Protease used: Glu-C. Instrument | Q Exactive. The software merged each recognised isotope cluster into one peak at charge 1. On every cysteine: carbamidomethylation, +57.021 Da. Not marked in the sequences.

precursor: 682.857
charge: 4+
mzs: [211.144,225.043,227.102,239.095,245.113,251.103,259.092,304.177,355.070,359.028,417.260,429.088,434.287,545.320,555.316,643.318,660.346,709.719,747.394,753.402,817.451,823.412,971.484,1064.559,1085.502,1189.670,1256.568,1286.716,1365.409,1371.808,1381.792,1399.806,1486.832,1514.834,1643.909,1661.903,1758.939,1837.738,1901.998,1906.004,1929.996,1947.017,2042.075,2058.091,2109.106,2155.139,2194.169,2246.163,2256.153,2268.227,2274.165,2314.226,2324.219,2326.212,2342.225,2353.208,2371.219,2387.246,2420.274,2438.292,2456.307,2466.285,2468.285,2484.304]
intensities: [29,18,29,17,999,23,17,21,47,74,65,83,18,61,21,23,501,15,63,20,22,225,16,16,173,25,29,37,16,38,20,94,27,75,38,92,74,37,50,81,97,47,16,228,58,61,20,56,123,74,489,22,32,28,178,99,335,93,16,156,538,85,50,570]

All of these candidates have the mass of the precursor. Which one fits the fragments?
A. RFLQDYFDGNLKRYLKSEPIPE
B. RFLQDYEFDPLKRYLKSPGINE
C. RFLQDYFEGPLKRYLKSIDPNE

Best fit: A
b and y ions with a match: 16 for A, 6 for B and 7 for C.

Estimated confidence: 0.99
What each peak is:
y2 +PE 245.113
y14 1643.909
y15 +D 1758.939
y16 +F 1906.004
b2 +RF 304.177
b3 +L 417.260
b4 +Q 545.320
b5 +D 660.346
b6 +Y 823.412
b8 +FD 1085.502
b10 +GN 1256.568
b15 1929.996
b16 +K 2058.091
b18 +SE 2274.165
b19 +P 2371.219
b20 +I 2484.304
y2-H2O 227.102
b5-NH3 643.318
b17-NH3^2 1064.559
b18-H2O 2256.153
b19-H2O 2353.208
b20-H2O 2466.285
a15 1901.998
a18 2246.163
a20 2456.307
internal-PI 211.144